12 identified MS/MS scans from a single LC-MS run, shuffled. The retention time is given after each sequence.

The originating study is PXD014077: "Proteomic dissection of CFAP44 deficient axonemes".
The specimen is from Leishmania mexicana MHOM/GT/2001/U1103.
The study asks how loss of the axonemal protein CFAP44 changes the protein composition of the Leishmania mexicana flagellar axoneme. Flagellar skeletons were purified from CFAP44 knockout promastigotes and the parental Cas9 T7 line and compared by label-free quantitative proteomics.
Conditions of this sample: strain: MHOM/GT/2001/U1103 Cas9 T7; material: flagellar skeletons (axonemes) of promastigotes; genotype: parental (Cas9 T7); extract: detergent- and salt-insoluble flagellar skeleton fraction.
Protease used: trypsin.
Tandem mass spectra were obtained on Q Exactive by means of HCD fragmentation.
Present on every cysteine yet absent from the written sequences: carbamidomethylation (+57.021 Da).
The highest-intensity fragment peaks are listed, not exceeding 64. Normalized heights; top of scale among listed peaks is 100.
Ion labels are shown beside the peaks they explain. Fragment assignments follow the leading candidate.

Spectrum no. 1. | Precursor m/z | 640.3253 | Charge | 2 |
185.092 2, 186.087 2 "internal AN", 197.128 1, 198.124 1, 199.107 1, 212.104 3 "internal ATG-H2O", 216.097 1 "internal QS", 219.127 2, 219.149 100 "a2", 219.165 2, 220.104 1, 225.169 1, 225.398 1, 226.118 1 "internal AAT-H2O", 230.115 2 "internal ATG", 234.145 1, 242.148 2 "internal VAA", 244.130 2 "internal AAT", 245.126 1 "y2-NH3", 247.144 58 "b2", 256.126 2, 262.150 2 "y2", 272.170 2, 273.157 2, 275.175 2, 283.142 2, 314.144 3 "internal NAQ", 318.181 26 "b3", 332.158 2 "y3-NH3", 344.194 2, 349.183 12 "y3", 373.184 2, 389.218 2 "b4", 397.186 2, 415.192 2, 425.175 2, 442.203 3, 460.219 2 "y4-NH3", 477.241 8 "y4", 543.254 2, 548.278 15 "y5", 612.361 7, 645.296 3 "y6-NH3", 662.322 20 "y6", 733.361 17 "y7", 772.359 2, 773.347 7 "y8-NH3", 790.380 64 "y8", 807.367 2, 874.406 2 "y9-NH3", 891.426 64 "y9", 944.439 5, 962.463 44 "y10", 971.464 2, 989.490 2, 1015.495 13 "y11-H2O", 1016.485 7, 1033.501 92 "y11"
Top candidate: FVAATGANAQSSR
Certainty: near certain
RT (min): 19.9

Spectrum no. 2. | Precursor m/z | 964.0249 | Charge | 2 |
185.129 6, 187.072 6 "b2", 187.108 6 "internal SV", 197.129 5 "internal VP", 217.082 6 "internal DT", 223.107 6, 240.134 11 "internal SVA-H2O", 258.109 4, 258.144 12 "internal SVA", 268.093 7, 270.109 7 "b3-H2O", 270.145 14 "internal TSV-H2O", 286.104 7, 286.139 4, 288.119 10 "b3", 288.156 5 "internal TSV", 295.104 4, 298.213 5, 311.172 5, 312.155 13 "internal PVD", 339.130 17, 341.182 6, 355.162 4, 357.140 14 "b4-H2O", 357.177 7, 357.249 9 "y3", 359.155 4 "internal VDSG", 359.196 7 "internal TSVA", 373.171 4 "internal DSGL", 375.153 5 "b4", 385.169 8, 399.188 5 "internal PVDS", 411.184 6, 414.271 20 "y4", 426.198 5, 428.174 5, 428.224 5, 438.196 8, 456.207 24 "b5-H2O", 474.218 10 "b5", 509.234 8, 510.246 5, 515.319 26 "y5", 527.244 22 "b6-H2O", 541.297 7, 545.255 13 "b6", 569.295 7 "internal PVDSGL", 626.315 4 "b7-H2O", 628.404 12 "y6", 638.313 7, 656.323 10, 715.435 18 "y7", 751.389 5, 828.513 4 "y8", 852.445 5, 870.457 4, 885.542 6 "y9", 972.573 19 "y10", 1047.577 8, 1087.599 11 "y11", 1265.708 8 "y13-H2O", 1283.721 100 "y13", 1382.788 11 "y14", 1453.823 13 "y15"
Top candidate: ADTSVAVPVDSGLSLTGPLK
Certainty: near certain
RT (min): 61.4

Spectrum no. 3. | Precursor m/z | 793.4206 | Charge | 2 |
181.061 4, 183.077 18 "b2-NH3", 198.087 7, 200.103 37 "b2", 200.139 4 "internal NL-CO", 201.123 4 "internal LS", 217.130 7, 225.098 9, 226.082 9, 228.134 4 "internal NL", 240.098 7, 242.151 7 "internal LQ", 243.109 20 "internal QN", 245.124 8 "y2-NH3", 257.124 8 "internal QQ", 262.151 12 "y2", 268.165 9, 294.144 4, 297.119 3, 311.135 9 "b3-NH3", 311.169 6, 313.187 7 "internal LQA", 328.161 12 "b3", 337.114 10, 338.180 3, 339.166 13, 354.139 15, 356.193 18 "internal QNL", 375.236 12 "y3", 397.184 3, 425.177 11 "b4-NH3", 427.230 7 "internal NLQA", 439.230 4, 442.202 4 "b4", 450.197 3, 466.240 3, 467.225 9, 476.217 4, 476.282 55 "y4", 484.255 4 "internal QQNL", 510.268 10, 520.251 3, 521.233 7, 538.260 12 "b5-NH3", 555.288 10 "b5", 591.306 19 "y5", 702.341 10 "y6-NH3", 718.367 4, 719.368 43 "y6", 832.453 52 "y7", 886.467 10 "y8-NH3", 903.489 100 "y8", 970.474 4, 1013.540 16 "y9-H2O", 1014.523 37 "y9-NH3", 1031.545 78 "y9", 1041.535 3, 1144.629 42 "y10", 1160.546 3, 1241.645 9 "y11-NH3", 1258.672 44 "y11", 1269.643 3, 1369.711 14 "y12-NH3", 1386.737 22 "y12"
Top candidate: AQQNLQALQDTLSR
Certainty: near certain
RT (min): 46.6

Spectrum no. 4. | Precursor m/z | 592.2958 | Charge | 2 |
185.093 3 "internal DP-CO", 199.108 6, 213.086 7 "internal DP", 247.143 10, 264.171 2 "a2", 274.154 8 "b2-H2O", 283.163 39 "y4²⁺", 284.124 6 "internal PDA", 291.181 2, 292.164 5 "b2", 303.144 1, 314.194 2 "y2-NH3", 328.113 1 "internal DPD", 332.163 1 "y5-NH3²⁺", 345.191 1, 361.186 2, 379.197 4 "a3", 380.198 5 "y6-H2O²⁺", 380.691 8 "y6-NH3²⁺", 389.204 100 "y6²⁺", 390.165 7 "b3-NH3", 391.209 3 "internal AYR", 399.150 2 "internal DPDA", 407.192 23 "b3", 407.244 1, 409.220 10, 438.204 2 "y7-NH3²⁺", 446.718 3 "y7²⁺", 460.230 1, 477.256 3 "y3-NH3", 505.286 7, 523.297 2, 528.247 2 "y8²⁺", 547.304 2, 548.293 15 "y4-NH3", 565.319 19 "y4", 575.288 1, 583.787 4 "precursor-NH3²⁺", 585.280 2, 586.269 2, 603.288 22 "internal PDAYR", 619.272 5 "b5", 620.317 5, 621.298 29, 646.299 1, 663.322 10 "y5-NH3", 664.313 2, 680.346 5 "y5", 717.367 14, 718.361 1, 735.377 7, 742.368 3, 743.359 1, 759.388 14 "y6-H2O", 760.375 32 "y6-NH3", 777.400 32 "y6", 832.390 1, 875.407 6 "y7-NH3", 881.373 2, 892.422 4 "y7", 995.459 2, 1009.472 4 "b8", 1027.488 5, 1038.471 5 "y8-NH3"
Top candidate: KYDPDAYRR
Certainty: near certain
RT (min): 16.6

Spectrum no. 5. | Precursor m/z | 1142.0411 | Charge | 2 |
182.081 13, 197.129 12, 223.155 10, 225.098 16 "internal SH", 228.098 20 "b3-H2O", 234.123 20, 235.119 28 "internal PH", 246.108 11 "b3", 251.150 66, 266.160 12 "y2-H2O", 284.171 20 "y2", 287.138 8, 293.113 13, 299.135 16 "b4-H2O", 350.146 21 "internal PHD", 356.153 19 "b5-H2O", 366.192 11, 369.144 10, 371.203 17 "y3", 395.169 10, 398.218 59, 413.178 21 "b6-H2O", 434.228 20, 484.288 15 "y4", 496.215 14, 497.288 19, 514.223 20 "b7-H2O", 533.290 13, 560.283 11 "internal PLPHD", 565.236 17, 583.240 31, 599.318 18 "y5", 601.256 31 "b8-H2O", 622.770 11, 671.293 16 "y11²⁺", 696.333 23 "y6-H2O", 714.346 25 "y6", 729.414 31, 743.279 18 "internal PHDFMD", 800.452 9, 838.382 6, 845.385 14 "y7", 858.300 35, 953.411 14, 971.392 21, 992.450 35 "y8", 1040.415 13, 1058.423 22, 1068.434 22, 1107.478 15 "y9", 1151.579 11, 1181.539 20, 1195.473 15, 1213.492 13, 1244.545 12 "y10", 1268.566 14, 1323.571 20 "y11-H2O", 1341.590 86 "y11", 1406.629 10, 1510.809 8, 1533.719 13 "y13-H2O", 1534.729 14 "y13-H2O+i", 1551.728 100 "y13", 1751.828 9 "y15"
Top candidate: SGTAGGTSIPLPHDFMDDLSHK
Certainty: near certain
RT (min): 56.8

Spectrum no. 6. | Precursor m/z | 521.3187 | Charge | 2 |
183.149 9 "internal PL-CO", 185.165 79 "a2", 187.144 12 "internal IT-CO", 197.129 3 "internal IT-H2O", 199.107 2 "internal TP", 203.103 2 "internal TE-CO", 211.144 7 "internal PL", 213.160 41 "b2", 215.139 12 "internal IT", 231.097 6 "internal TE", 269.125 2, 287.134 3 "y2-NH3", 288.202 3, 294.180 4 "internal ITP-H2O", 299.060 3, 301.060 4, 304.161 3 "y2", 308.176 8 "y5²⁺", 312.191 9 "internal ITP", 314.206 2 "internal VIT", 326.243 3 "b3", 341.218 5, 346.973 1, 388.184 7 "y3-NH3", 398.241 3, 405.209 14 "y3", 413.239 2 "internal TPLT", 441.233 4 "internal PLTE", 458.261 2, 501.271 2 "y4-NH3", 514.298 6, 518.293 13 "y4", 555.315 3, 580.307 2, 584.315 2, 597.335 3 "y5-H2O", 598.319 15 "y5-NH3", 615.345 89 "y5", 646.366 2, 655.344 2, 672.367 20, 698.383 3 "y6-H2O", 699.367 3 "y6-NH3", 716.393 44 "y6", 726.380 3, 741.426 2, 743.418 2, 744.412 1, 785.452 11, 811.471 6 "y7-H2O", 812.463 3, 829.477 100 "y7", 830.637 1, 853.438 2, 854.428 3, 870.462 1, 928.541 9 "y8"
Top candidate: LVITPLTER
Certainty: near certain
RT (min): 47.9

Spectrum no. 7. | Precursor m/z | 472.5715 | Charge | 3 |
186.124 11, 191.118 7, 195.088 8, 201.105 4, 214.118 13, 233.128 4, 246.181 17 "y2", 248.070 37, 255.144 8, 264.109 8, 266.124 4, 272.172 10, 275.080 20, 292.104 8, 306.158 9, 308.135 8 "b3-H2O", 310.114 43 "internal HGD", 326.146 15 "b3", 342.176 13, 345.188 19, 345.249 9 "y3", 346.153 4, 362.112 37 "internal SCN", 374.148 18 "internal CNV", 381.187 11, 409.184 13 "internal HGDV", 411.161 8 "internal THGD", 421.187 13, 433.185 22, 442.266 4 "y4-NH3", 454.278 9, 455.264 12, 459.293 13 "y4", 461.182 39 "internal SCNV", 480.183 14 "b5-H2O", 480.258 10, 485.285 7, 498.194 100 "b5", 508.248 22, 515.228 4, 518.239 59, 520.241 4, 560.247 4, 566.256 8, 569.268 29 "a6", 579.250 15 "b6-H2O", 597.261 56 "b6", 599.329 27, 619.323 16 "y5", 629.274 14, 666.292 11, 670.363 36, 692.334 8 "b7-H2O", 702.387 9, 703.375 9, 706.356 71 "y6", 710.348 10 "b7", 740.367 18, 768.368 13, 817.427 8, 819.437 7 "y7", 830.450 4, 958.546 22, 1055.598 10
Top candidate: STHGDVLSCNVVK
Certainty: near certain
Likely co-fragmented peptide: AGHGNSAAAPPPFRPVGASK (4+), giving b3 266.124, b8 666.292, y9 958.546, y10 1055.598
RT (min): 27.0

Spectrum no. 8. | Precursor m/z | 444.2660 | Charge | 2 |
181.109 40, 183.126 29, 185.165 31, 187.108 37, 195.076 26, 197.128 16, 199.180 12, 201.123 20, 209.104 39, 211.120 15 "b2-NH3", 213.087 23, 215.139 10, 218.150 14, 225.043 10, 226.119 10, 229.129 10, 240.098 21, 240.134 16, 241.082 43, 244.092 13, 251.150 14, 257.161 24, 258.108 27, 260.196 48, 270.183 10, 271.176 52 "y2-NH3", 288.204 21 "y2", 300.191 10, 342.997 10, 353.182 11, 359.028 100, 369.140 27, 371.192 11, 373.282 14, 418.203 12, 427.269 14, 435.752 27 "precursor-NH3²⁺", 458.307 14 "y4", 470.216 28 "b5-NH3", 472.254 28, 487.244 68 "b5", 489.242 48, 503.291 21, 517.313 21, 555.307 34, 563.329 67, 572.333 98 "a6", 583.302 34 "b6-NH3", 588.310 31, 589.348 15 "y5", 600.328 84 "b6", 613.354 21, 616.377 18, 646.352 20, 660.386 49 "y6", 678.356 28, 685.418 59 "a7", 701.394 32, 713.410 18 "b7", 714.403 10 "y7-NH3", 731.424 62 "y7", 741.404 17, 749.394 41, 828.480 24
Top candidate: RAAMGIIR
Certainty: near certain
RT (min): 25.6

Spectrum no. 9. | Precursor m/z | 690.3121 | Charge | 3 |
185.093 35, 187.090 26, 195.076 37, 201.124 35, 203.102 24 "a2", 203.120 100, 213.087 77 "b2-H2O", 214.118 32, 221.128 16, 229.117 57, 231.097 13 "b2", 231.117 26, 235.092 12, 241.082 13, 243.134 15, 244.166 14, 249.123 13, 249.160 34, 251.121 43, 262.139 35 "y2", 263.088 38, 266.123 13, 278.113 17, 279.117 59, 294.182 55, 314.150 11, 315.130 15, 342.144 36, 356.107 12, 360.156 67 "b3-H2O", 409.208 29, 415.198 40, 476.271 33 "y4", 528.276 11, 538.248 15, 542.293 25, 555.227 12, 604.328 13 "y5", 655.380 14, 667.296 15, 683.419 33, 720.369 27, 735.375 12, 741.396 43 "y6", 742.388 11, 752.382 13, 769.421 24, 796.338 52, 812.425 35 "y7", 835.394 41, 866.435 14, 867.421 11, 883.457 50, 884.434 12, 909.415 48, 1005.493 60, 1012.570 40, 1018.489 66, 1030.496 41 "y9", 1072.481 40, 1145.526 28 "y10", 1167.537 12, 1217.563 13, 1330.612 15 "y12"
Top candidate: ETFMMVNADSMAHQTLDK
Certainty: near certain
RT (min): 52.6

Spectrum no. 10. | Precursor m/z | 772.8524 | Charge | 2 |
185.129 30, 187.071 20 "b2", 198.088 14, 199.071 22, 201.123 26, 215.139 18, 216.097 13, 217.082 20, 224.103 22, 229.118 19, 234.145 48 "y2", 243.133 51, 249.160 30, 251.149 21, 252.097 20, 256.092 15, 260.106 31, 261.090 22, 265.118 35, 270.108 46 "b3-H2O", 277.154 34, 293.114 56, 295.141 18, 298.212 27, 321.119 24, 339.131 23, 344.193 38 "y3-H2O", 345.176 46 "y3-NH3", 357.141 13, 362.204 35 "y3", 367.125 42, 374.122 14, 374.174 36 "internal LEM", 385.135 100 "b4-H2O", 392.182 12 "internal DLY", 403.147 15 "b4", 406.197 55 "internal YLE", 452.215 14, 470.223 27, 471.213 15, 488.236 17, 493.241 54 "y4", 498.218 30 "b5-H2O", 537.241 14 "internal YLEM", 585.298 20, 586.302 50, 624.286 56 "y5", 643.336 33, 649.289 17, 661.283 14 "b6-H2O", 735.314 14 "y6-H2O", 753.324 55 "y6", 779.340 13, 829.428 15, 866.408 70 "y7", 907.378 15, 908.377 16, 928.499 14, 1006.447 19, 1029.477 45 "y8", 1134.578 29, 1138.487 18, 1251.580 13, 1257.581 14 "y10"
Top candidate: EGTDLYLEMMQSK
Certainty: near certain
RT (min): 57.0

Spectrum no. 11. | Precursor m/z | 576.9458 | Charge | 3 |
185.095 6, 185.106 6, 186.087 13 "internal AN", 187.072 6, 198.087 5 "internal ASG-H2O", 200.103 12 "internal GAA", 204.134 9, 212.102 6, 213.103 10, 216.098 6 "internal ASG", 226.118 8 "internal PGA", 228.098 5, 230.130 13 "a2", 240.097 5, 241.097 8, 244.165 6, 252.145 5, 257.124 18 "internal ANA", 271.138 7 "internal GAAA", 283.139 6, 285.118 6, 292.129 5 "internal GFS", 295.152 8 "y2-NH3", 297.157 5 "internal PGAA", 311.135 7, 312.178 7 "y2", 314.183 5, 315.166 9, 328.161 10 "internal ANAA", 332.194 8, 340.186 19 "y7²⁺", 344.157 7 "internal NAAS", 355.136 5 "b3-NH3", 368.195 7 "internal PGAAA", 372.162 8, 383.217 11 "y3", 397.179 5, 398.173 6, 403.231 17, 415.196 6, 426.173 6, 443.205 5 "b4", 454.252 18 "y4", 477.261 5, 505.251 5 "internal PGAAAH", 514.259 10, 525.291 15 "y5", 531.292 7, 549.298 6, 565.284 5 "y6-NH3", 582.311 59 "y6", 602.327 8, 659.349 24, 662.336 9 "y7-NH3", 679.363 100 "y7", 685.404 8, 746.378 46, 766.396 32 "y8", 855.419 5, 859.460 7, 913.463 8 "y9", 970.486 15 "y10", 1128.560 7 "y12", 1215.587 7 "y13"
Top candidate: WANAASGTGFSPGAAAHR
Certainty: near certain
RT (min): 33.6

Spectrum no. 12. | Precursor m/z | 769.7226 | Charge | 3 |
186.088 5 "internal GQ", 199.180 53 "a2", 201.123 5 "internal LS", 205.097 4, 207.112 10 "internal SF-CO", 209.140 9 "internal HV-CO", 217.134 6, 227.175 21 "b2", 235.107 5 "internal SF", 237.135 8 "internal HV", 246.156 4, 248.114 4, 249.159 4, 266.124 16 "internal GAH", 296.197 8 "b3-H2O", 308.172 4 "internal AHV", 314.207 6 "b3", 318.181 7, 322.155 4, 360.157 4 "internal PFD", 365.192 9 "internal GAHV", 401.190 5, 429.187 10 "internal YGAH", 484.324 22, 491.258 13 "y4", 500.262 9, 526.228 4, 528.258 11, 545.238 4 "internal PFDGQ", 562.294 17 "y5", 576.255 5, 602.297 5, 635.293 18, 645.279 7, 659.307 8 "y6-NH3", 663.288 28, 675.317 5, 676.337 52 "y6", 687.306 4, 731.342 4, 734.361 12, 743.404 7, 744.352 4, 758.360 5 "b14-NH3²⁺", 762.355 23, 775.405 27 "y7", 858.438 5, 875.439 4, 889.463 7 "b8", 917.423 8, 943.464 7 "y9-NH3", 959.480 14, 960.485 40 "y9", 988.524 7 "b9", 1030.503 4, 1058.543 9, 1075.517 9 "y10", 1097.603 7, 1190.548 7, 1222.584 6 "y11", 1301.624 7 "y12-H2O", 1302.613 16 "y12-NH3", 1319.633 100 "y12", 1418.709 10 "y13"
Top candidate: LLSFYGAHVPFDGQVNASQTR
Certainty: near certain
RT (min): 58.2